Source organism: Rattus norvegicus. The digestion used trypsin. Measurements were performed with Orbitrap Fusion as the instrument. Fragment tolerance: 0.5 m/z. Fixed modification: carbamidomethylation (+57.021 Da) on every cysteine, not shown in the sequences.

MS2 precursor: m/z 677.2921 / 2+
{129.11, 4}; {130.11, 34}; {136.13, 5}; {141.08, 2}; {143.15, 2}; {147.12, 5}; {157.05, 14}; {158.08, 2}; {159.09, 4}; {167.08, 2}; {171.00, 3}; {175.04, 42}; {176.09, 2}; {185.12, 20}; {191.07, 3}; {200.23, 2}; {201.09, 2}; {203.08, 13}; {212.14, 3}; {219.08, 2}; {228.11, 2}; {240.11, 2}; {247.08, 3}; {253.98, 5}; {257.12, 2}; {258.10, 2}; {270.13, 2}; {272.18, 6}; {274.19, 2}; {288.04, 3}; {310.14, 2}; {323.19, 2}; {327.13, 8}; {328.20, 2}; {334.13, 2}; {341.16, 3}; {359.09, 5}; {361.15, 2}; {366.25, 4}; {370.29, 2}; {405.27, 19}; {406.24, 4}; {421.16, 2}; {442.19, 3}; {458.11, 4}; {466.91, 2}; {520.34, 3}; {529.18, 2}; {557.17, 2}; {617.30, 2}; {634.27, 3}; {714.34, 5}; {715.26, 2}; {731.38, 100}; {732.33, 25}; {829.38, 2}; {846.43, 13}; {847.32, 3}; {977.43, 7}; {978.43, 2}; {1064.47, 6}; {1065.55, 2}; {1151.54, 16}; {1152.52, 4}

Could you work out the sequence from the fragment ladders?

Precursor neutral mass is 1352.570 Da (m/z 677.2921, charge state 2+).

The y ladder begins at 19.018 (water plus a proton) and is read from the C-terminus:
y2 274.19: +255.17 = a mass that would fit R + V
y3 405.27: +131.08 = M
y4 520.34: +115.07 = D
y5 634.27: +113.93 = N
y6 731.38: +97.11 = P
y7 846.43: +115.05 = D
y8 977.43: +131.00 = M
y9 1064.47: +87.04 = S
y10 1151.54: +87.07 = S
Subtract the last y ion from the whole peptide (MH+): 202.04 = a mass that would fit A + M, or D + S, or T + T

So far the sequence reads <202.04>SSMDPNDM<255.17>, with masses in place of the unread parts.

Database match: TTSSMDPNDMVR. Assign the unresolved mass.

202.04 Da is TT, whose residues add up to 202.095.
255.17 Da is VR, whose residues add up to 255.170.
The whole peptide comes to 1352.570 Da, against 1352.570 measured.

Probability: 99%
Annotated peaks: 157.05 (y1-H2O), 175.04 (y1 or a2), 185.12 (b2-H2O), 203.08 (b2), 257.12 (y2-NH3), 272.18 (b3-H2O), 274.19 (y2), 359.09 (b4-H2O), 366.25 (y6++), 405.27 (y3), 406.24 (y3 M+1), 520.34 (y4), 634.27 (y5), 714.34 (y6-NH3), 715.26 (y6-NH3 M+1), 731.38 (y6), 732.33 (y6 M+1), 846.43 (y7), 847.32 (y7 M+1), 977.43 (y8), 978.43 (y8 M+1), 1064.47 (y9), 1065.55 (y9 M+1), 1151.54 (y10), 1152.52 (y10 M+1)